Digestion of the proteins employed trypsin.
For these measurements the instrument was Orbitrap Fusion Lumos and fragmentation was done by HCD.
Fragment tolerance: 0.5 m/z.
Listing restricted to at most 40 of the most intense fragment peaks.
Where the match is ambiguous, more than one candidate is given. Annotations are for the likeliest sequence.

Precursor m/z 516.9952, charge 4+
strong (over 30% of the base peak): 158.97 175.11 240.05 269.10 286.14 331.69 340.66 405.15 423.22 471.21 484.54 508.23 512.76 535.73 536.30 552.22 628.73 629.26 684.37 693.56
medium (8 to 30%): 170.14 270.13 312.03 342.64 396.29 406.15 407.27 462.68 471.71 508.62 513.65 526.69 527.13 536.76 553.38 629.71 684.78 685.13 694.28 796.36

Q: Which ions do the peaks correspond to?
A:
158.97  imm W
175.11  y1
269.10  b2-NH3
286.14  b2
312.03  y2
340.66  b5^2
342.64  y5^2
405.15  b6^2 or b3-H2O
407.27  y6^2
423.22  b3
471.21  y7^2
512.76  prec-H2O^4
526.69  y8-H2O^2
535.73  y8^2
552.22  b4
553.38  b4 M+1
628.73  y9^2
684.37  y5
684.78  y10-NH3^2 or y10-H2O^2
693.56  y10^2
796.36  y6-NH3

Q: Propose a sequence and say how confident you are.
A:
1. ERHEKEWEQESERHR (0.99)

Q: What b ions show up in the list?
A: b2, b3, b4 and b5.